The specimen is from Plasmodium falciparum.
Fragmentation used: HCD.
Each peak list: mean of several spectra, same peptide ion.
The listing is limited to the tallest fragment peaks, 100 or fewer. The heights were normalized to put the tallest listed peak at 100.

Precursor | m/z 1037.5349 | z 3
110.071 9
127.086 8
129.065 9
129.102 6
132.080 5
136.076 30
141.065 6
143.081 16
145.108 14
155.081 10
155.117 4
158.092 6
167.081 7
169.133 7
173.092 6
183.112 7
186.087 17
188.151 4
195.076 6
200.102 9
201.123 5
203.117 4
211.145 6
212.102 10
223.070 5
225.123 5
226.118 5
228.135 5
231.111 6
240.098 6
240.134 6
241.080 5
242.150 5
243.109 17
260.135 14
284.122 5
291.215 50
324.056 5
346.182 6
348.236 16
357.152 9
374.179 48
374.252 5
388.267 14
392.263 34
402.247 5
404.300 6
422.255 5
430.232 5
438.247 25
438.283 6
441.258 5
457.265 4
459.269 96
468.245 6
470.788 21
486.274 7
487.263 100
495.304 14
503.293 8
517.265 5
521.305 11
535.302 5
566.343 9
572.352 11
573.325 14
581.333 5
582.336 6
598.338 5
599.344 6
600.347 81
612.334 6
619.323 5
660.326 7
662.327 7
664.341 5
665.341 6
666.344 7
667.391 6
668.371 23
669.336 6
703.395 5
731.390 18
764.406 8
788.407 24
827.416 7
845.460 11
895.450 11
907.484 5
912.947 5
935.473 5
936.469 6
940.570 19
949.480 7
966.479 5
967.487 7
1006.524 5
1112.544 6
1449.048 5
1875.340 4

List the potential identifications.
[+144.1021]-DNILMGFAGATADC[+57.0215]FTLLDK[+144.1021]FETK[+144.1021] (confident)

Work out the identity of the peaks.
487.263 = b3, 459.269 = a3, 600.347 = b4, 291.215 = y1, 374.179 = b2, 392.263 = y2, 788.407 = b6, 668.371 = y4, 470.788 = y5^2, 940.570 = y5, 731.390 = b5, 260.135 = b1, 145.108 = whole tag, 572.352 = a4, 521.305 = y3, 845.460 = y11^2, 155.081 = int AT-H2O, 200.102 = int AGA, 129.065 = int AG, 357.152 = b2-NH3, 503.293 = y3-H2O, 582.336 = b4-H2O, 346.182 = a2, 936.469 = b7+i, 173.092 = int AT, 703.395 = a5, 907.484 = a7, 535.302 = int DK[+144.1021]F, 935.473 = b7, 374.252 = y2-H2O, 664.341 = int DK[+144.1021]FE, 228.135 = int NI

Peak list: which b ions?
b1, b2, b3, b4, b5, b6 and b7.